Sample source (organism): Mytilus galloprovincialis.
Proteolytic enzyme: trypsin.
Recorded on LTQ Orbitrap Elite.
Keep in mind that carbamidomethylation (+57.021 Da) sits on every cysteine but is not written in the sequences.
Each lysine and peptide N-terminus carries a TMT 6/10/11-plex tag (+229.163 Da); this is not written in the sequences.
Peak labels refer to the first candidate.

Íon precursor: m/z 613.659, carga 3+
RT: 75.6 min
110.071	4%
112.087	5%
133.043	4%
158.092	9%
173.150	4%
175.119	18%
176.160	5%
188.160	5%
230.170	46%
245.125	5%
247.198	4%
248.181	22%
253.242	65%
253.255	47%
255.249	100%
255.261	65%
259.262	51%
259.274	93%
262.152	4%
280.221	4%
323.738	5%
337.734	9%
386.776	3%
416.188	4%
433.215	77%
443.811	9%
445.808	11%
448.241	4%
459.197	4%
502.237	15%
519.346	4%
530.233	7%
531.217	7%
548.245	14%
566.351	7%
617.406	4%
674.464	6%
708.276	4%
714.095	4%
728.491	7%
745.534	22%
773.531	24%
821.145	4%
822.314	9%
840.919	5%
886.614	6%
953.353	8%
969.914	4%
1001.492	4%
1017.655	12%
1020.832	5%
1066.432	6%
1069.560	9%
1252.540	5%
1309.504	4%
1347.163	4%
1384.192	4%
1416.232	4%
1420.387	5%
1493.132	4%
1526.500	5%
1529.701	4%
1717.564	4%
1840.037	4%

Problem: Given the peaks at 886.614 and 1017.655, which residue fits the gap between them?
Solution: Subtraction gives 131.041, which matches the residue mass of methionine (M) (131.040).

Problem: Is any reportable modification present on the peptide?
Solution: Yes. Modification(s): deamidation on N8.

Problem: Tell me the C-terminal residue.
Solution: Arginine, written R.

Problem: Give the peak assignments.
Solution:
175.119,y1 +R
262.152,y2 +S
433.215,y4 +GN
548.245,y5 +N[+0.9840]
708.276,y6 +C
822.314,y7 +N
953.353,y8 +M
1066.432,y9 +L
1252.540,y11 +SV
674.464,b2 +KS
337.734,b2^2
773.531,b3 +V
886.614,b4 +L
443.811,b4^2
1017.655,b5 +M
566.351,b6^2 +N
158.092,y1-17
245.125,y2-17
416.188,y4-17
530.233,y5-18
531.217,y5-17
745.534,a3
112.087,imm R-17
133.043,imm C(cam)
230.170,cleaved tag

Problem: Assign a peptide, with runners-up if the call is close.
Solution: KSVLMNCN[+0.9840]GNSR
Reliability: 0.99

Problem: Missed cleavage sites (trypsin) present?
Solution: Cleavage was missed after K1, for a total of 1.

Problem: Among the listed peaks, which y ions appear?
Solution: y1, y2, y4, y5, y6, y7, y8, y9 and y11.